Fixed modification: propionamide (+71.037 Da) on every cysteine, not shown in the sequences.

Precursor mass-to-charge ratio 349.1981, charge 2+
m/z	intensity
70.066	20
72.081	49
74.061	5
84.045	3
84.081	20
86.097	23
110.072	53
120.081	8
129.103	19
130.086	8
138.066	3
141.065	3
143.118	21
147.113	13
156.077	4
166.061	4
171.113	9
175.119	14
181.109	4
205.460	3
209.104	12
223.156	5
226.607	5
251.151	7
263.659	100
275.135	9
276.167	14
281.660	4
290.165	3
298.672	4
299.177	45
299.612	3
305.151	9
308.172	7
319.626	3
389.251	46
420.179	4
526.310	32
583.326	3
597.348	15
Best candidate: TPSPAPK - 0.90
Modifications: none
Precursor error: +1.4 ppm
Cleavages seen: 2 of 6
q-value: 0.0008
Measured neutral mass: 696.382 Da
Order not shown by the fragments: P2-P6
Peak labels:
- 84.081: K-NH3 immonium
- 70.066: P immonium
- 129.103: y1-H2O
- 147.113: y1
- 171.113: a2
- 130.086: y1-NH3
- 74.061: a1
- 298.672: y6²⁺
- 290.165: y6-NH3²⁺

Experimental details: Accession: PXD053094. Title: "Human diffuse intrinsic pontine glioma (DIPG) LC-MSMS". The sample was obtained from Homo sapiens. The study examines how H3.3K27M oncohistones drive CREB5/ID1 expression to sustain stem-like states in diffuse intrinsic pontine glioma cells, and how CREB5 cooperates with BRG1. Flag-tag immunoprecipitation coupled with mass spectrometry was used to identify interaction partners of a Flag-tagged bait, compared with an empty-vector control. Recorded for this sample: material: anti-Flag immunoprecipitate from whole-cell lysate; extract: Flag affinity pull-down, SDS-PAGE gel bands. Digestion was done with trypsin. Note that the data were acquired on Q Exactive HF with HCD fragmentation.